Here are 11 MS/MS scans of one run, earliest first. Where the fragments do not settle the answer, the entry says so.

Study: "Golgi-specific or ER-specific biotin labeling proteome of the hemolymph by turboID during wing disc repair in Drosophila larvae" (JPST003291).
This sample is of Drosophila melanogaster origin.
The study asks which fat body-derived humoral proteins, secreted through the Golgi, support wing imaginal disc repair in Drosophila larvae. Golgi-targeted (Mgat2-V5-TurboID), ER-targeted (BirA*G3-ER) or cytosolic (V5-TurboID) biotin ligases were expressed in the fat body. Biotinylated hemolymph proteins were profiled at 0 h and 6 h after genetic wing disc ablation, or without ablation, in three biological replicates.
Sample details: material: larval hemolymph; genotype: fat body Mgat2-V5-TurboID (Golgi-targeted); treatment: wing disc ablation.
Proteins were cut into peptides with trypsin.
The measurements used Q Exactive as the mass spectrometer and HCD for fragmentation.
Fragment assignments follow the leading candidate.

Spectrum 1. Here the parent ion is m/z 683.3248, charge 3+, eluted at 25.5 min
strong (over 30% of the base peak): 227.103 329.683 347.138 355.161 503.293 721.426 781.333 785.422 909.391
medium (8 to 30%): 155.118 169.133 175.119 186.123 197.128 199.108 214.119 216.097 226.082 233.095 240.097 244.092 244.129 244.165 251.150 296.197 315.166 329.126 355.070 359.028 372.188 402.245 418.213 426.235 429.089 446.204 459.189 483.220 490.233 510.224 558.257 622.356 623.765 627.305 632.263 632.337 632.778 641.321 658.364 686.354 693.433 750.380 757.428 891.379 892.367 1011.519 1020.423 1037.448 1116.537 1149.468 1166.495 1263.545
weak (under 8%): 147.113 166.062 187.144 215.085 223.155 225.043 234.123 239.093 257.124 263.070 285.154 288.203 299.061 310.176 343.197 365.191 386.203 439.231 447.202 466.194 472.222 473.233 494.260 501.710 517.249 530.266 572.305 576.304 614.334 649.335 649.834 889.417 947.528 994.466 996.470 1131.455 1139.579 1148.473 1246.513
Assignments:
- internal PV-28, 169.133
- y1, 175.119
- internal PV, 197.128
- internal PE-28, 199.108
- internal TN, 216.097
- internal PE, 227.103
- internal QQ, 257.124
- internal DM[+15.9949], 263.070
- y2, 288.203
- internal PVV, 296.197
- b3, 343.197
- internal PEQ, 355.161
- y3, 402.245
- b4-64, 426.235
- internal VDM[+15.9949]P, 459.189
- b4-18, 472.222
- internal PEQQ, 483.220
- b4, 490.233
- y4, 503.293
- y8-18^2, 510.224
- b6-64, 622.356
- y10-17^2, 623.765
- y5, 632.337
- b6, 686.354
- b7-64, 721.426
- a7, 757.428
- y6, 781.333
- b7, 785.422
- y7-18, 891.379
- y7-17, 892.367
- y7, 909.391
- b9, 1011.519
- y8-17, 1020.423
- y8, 1037.448
- b10, 1139.579
- y9-18, 1148.473
- y9-17, 1149.468
- y9, 1166.495
- y10-17, 1246.513
- y10, 1263.545
Sequence: KVDM[+15.9949]PVVPEQQC[+45.9877]ETNLR
Posterior probability: 90%
Neutral mass: 2046.953 Da

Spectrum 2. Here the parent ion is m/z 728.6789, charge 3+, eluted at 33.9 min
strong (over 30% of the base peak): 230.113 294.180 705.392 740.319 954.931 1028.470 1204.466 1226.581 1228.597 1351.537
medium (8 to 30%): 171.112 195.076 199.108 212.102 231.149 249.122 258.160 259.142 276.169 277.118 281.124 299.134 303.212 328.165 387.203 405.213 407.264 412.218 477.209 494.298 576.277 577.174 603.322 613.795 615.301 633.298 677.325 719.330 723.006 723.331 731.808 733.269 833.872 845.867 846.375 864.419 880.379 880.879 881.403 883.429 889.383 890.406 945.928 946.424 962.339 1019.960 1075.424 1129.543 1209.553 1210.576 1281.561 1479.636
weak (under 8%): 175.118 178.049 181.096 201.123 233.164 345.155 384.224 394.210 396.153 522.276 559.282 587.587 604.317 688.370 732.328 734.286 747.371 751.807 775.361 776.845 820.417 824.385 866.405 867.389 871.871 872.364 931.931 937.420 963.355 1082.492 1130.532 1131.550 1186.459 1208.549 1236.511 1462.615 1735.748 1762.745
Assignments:
- internal SL, 201.123
- internal PN, 212.102
- internal FE-28, 249.122
- b2-18, 258.160
- b2-17, 259.142
- b2, 276.169
- internal FE, 277.118
- internal PNS-18, 281.124
- y2, 294.180
- internal PNS, 299.134
- b3-18, 387.203
- b3, 405.213
- y3, 407.264
- internal PNSL, 412.218
- y4, 494.298
- internal PNSLF, 559.282
- internal PC[+45.9877]SQD, 577.174
- y6-17, 688.370
- y6, 705.392
- y12^2, 719.330
- precursor-17^3, 723.006
- b12-17^2, 731.808
- b12^2, 740.319
- b6, 747.371
- y13^2, 776.845
- y7, 820.417
- y14^2, 833.872
- b14^2, 845.867
- b14^2 isotope, 846.375
- b15-18^2, 880.379
- b15-17^2, 880.879
- y15-18^2, 881.403
- b15^2, 889.383
- y15^2, 890.406
- b16-17^2, 937.420
- b16^2, 945.928
- y16-17^2, 946.424
- y16^2, 954.931
- y17-17^2, 1019.960
- y17^2, 1028.470
- y11, 1281.561
- b12-17, 1462.615
- b12, 1479.636
Sequence: KFELNDRPC[+45.9877]SQDPNSLFK
Posterior probability: 90%
Neutral mass: 2183.015 Da

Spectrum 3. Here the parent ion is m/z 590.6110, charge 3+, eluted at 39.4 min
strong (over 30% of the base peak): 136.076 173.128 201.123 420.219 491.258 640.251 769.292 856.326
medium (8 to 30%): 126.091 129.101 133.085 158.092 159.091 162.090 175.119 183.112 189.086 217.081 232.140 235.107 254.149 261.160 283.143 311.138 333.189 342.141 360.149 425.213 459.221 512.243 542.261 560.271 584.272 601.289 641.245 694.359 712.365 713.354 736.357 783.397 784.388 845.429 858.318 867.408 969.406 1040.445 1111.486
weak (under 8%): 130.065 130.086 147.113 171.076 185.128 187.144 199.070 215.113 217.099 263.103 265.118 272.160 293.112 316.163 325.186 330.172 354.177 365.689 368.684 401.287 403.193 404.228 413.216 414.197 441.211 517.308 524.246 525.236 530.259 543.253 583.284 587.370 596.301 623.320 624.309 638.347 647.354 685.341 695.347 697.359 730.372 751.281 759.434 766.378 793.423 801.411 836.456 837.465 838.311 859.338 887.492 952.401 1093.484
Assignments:
- y1-17, 158.092
- internal ST-18, 171.076
- a2, 173.128
- y1, 175.119
- b2-18, 183.112
- internal AL, 185.128
- internal ST, 189.086
- internal SE-18, 199.070
- b2, 201.123
- y2-17, 215.113
- internal SE, 217.081
- y2, 232.140
- internal TVA-18, 254.149
- internal TVA, 272.160
- y3-17, 316.163
- y3, 333.189
- internal SGNT, 360.149
- y4-17, 403.193
- y4, 420.219
- b5-18, 441.211
- b5, 459.221
- y5, 491.258
- b6-18, 542.261
- b6, 560.271
- y6, 640.251
- b8-18, 712.365
- b8-17, 713.354
- b8, 730.372
- y7-18, 751.281
- y7, 769.292
- b9-18, 783.397
- b9-17, 784.388
- b9, 801.411
- y8-18, 838.311
- y8, 856.326
- y9-17, 952.401
- y9, 969.406
- y10, 1040.445
- y11-18, 1093.484
- y11, 1111.486
Sequence: SLSGNTVAALSEC[+45.9877]ASTGR
Posterior probability: 90%
Neutral mass: 1768.811 Da

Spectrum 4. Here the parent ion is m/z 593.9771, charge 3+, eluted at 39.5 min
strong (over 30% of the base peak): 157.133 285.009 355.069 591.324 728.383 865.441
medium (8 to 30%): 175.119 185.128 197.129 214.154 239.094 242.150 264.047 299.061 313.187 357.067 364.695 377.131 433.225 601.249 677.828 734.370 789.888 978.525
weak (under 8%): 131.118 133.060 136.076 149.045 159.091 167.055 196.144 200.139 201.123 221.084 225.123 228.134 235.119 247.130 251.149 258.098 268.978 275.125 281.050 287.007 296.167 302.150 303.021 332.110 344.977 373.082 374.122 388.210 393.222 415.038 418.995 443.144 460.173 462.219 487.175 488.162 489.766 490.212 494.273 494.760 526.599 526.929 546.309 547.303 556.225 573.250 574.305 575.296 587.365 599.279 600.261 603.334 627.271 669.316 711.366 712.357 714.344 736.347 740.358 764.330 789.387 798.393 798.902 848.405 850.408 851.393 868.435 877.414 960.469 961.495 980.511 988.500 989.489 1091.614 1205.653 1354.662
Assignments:
- a2, 157.133
- y1, 175.119
- b2, 185.128
- internal NI-28, 200.139
- internal LQ-28, 214.154
- internal NI, 228.134
- internal HP, 235.119
- internal LQ, 242.150
- internal HH-28, 247.130
- internal IH, 251.149
- internal C[+45.9877]N, 264.047
- internal HH, 275.125
- y5^2, 296.167
- b3, 313.187
- y6^2, 364.695
- internal LC[+45.9877]N, 377.131
- internal IHH, 388.210
- y3, 393.222
- y7^2, 433.225
- y8^2, 489.766
- internal LC[+45.9877]NI, 490.212
- y4, 494.273
- y9^2, 546.309
- y5, 591.324
- y10^2, 603.334
- y11-17^2, 669.316
- y11^2, 677.828
- y6, 728.383
- y12^2, 734.370
- y13-18^2, 789.387
- y13-17^2, 789.888
- y13^2, 798.393
- y13^2 isotope, 798.902
- y7, 865.441
- y8-17, 961.495
- y8, 978.525
- y9, 1091.614
- y10, 1205.653
- y11, 1354.662
Sequence: ALQLC[+45.9877]NIIHHPTFAR
Posterior probability: 90%
Neutral mass: 1778.909 Da

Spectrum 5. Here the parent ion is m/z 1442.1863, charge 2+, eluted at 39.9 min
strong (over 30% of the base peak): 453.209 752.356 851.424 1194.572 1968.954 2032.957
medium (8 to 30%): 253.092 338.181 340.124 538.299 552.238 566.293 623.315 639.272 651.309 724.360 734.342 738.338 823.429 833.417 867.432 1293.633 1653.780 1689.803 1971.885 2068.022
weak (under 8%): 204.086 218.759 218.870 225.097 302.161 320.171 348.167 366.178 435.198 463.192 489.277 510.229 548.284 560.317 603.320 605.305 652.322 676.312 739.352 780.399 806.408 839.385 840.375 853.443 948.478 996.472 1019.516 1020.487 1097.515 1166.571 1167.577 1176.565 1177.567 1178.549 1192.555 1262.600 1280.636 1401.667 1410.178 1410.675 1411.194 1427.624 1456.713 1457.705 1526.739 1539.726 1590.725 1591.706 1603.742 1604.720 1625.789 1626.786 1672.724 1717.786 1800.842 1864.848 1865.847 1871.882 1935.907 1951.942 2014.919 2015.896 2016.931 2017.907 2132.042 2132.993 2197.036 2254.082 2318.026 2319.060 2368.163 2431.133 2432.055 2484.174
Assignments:
- internal SH, 225.097
- internal HD, 253.092
- b3-18, 320.171
- b3, 338.181
- internal SHD, 340.124
- internal HDL, 366.178
- b4-18, 435.198
- b4, 453.209
- y4, 489.277
- a5, 538.299
- b5-18, 548.284
- y5, 560.317
- b5, 566.293
- b6-18, 605.305
- b6, 623.315
- a7, 724.360
- b7-18, 734.342
- b7, 752.356
- y7, 780.399
- a8, 823.429
- b8-18, 833.417
- b8, 851.424
- y8, 867.432
- b9, 948.478
- y9, 996.472
- b10, 1019.516
- y10, 1097.515
- b11, 1166.571
- b11 isotope, 1167.577
- y11-18, 1176.565
- y11-18 isotope, 1177.567
- y11, 1194.572
- b12-18, 1262.600
- b12, 1280.636
- y12, 1293.633
- precursor-64^2, 1410.178
- precursor-64^2 isotope, 1410.675
- y13, 1456.713
- y13 isotope, 1457.705
- b14, 1590.725
- y14, 1603.742
- b15-64, 1625.789
- b15-64 isotope, 1626.786
- y15-64, 1653.780
- b15, 1689.803
- y15, 1717.786
- y16, 1864.848
- y16 isotope, 1865.847
- y17-64, 1871.882
- y17, 1935.907
- y18-64, 1968.954
- y18-18, 2014.919
- y18-17, 2015.896
- b18, 2016.931
- y18, 2032.957
- y19-64, 2068.022
- y21-64, 2254.082
- y22, 2431.133
Sequence: LSHDLGEVPAFNM[Oxidation]YVPTESGYASNLR
Posterior probability: 99%
Chemical formula: C127H191N33O42S; Precursor error: +1.2 ppm; Explained intensity: 78%; Neutral mass: 2882.358 Da

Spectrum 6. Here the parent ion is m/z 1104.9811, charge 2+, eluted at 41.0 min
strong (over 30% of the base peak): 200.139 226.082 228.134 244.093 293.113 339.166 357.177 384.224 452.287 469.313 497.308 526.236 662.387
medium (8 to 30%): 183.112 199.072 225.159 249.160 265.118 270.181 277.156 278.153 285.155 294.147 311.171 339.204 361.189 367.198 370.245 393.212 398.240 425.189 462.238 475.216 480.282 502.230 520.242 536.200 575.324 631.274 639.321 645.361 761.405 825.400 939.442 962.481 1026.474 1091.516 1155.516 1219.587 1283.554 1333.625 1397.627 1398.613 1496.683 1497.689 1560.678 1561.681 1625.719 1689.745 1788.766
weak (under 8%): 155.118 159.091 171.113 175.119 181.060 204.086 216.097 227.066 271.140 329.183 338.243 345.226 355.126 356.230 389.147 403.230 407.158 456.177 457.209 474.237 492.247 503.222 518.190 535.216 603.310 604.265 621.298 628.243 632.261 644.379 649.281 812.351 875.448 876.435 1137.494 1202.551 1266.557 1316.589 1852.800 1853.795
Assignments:
- W immonium, 159.091
- a2, 216.097
- b2-18, 226.082
- b2-17, 227.066
- b2, 244.093
- y2, 278.153
- a3, 329.183
- b3-18, 339.166
- b3, 357.177
- y3-64, 361.189
- internal EYN-18, 389.147
- internal EYN, 407.158
- y3, 425.189
- internal YEY, 456.177
- y4-64, 462.238
- a4, 492.247
- b4-18, 502.230
- b4, 520.242
- y4, 526.236
- internal EYNQ, 535.216
- y5-64, 575.324
- b5-18, 631.274
- b5-17, 632.261
- y5, 639.321
- b5, 649.281
- y6-64, 761.405
- b6, 812.351
- y6, 825.400
- y7-64, 875.448
- y7, 939.442
- y8-64, 962.481
- y8, 1026.474
- y9-64, 1091.516
- y9, 1155.516
- y10-17, 1266.557
- y11-64, 1333.625
- y11, 1397.627
- y12-64, 1496.683
- y12-64 isotope, 1497.689
- y12, 1560.678
- y12 isotope, 1561.681
- y13-64, 1625.719
- y14, 1852.800
- y14 isotope, 1853.795
Sequence: ENIYEYNQESNWLTM[Oxidation]MK
Posterior probability: 70%
Other candidates: ENIYEYNQESNWLTMM[Oxidation]K - 30%
Neutral mass: 2207.948 Da

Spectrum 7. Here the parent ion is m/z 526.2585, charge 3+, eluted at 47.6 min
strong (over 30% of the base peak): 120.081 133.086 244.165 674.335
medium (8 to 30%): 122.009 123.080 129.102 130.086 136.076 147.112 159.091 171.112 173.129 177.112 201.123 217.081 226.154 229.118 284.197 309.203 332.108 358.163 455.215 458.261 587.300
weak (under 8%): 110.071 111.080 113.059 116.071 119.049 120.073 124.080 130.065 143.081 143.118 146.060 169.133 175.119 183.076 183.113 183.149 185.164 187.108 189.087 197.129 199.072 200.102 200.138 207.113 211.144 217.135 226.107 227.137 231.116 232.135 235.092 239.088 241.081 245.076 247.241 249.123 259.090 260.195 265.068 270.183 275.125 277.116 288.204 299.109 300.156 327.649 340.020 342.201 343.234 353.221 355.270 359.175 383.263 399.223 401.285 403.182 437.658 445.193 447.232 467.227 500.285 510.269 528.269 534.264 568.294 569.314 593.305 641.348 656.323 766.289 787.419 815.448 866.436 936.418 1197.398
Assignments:
- y1-18, 129.102
- y1-17, 130.086
- a2, 143.118
- y1, 147.112
- b2, 171.112
- y2-18, 226.154
- y2-17, 227.137
- y2, 244.165
- internal GLV, 270.183
- b3, 284.197
- internal SED, 332.108
- internal LVE, 342.201
- y3, 343.234
- a4, 355.270
- internal VEE, 358.163
- b4, 383.263
- internal GLVE, 399.223
- internal LSED, 445.193
- y4, 458.261
- y5, 587.300
- b6, 641.348
- y6-18, 656.323
- y6, 674.335
- y7, 787.419
- y8, 936.418
Sequence: LGLVEEC[+45.9877]LSEDVPK
Posterior probability: 90%
Neutral mass: 1575.754 Da

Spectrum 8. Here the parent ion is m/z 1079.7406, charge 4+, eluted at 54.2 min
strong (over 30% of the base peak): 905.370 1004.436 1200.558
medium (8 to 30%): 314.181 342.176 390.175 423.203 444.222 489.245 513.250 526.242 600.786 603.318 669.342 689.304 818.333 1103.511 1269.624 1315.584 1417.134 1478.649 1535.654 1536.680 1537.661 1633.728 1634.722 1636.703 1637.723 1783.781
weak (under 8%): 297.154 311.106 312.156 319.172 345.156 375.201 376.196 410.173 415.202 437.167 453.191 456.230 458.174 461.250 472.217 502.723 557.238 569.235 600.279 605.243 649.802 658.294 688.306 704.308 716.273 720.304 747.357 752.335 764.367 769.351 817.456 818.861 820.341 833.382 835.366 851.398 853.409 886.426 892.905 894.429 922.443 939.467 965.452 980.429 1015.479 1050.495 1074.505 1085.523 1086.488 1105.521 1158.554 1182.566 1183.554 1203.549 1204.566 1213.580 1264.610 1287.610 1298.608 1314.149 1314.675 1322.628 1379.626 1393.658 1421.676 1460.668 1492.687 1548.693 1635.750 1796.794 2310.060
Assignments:
- internal YM[+15.9949], 311.106
- internal DPV, 312.156
- a4, 314.181
- y3, 319.172
- b4, 342.176
- internal QVF, 375.201
- internal YM[+15.9949]V, 410.173
- internal FQF, 423.203
- internal TGYD, 437.167
- y9^2, 453.191
- y4, 456.230
- internal FYM[+15.9949], 458.174
- a5, 461.250
- b5-17, 472.217
- b5, 489.245
- y10^2, 502.723
- y5, 513.250
- internal PYHQ, 526.242
- internal FYM[+15.9949]V, 557.238
- b6-17, 600.279
- y12^2, 600.786
- internal FFYM[+15.9949], 605.243
- y13^2, 658.294
- y7, 669.342
- internal PYHQPE, 752.335
- b7, 764.367
- y8, 818.333
- y16^2, 818.861
- y9, 905.370
- y10, 1004.436
- b9, 1074.505
- y11-17, 1086.488
- y11, 1103.511
- y12, 1200.558
- y13, 1315.584
- y26^2, 1417.134
- y14, 1478.649
- b25-17^2, 1492.687
- y15, 1535.654
- y16, 1636.703
- y17, 1783.781
Sequence: GGQVFQFFYM[+15.9949]VYPYHQPEVAQFTGYDPVVSC[+45.9877]GVGHGSR
Posterior probability: 90%
Neutral mass: 4314.933 Da

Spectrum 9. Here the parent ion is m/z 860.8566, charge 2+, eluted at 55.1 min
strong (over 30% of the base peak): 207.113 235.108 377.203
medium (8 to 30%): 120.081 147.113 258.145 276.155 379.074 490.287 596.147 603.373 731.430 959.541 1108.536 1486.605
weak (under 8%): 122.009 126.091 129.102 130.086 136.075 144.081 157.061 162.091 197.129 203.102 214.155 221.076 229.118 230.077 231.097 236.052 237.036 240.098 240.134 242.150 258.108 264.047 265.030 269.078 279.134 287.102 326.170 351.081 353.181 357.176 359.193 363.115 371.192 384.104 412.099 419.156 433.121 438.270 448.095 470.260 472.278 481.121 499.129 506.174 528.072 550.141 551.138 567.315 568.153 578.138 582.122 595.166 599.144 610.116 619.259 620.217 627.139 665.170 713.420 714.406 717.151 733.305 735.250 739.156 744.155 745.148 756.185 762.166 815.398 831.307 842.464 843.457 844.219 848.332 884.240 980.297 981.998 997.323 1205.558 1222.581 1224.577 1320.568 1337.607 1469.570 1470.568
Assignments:
- F immonium, 120.081
- y1-18, 129.102
- y1-17, 130.086
- y1, 147.113
- internal TE-28, 203.102
- a2, 207.113
- internal QI-28, 214.155
- internal VE, 229.118
- internal DN, 230.077
- internal TE, 231.097
- b2, 235.108
- internal NC[+45.9877]-28, 236.052
- internal C[+45.9877]D-28, 237.036
- internal EQ-18, 240.098
- internal QI, 242.150
- internal EQ, 258.108
- y2-18, 258.145
- internal NC[+45.9877], 264.047
- internal C[+45.9877]D, 265.030
- y2, 276.155
- internal EQI-18, 353.181
- internal VEQ, 357.176
- y3-18, 359.193
- internal NC[+45.9877]V, 363.115
- internal EQI, 371.192
- y3, 377.203
- internal C[+45.9877]DN, 379.074
- b3, 384.104
- internal FC[+45.9877]D, 412.099
- internal VEQI, 470.260
- y4-18, 472.278
- b4-18, 481.121
- y4, 490.287
- b4, 499.129
- internal C[+45.9877]VEQ, 506.174
- internal C[+45.9877]DNC[+45.9877], 528.072
- b5-18, 595.166
- b5-17, 596.147
- y5, 603.373
- y6-18, 713.420
- y6-17, 714.406
- y6, 731.430
- b6-18, 744.155
- b6-17, 745.148
- b6, 762.166
- y7-18, 842.464
- b7-17, 844.219
- y8, 959.541
- y9, 1108.536
- y10-17, 1205.558
- y10, 1222.581
- y11, 1337.607
- y12-17, 1469.570
- y12-17 isotope, 1470.568
- y12, 1486.605
Sequence: SFC[+45.9877]DNC[+45.9877]VEQIITEK
Posterior probability: 90%
Neutral mass: 1719.699 Da

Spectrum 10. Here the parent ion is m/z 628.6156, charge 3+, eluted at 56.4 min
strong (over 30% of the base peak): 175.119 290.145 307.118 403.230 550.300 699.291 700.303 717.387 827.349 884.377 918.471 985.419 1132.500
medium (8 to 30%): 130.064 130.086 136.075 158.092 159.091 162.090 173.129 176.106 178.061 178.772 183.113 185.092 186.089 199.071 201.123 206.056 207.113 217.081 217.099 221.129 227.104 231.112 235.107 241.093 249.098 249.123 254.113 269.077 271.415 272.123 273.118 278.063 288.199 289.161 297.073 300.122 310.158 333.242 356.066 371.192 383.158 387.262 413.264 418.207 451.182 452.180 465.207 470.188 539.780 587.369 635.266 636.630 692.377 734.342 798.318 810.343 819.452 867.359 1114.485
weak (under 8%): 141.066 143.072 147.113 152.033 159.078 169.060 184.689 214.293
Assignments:
- internal TG-18, 141.066
- y1-17, 158.092
- internal TG, 159.078
- internal TV-28, 173.129
- y1, 175.119
- internal TV-18, 183.113
- internal GQ, 186.089
- internal SE-18, 199.071
- internal TV, 201.123
- a2, 207.113
- internal SE, 217.081
- b2-18, 217.099
- internal FT-28, 221.129
- internal FT-18, 231.112
- b2, 235.107
- internal FT, 249.123
- internal C[+45.9877]F-28, 269.077
- y2-17, 273.118
- internal QC[+45.9877], 278.063
- y2, 290.145
- internal C[+45.9877]F, 297.073
- y3, 403.230
- b4, 451.182
- y4, 550.300
- b6-18, 635.266
- y5, 699.291
- b7-18, 734.342
- y6, 827.349
- y7-17, 867.359
- y7, 884.377
- y8, 985.419
- y9-18, 1114.485
- y9, 1132.500
Sequence: FSESTTVFTGQC[+45.9877]FIDR
Posterior probability: 90%
Neutral mass: 1882.825 Da

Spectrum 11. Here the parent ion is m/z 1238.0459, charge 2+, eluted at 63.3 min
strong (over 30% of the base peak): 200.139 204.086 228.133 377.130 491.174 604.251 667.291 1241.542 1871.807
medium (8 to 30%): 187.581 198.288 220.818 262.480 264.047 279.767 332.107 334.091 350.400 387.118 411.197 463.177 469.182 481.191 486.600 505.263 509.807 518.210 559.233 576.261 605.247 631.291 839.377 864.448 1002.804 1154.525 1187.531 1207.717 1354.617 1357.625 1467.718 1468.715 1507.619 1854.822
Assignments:
- a2, 200.139
- b2, 228.133
- internal C[+45.9877]N, 264.047
- internal PC[+45.9877]S, 334.091
- b3, 377.130
- y4-18, 463.177
- y4, 481.191
- b4, 491.174
- internal PC[+45.9877]SAL, 518.210
- a5, 576.261
- b5, 604.251
- internal PC[+45.9877]SALL, 631.291
- y6, 667.291
- y8, 839.377
- y11, 1154.525
- y12, 1241.542
- y13, 1354.617
- y14, 1467.718
- y14 isotope, 1468.715
- y18-17, 1854.822
- y18, 1871.807
Sequence: NLC[+45.9877]NIPC[+45.9877]SALLSSDITASVNC[+45.9877]AK
Posterior probability: 90%
Neutral mass: 2474.077 Da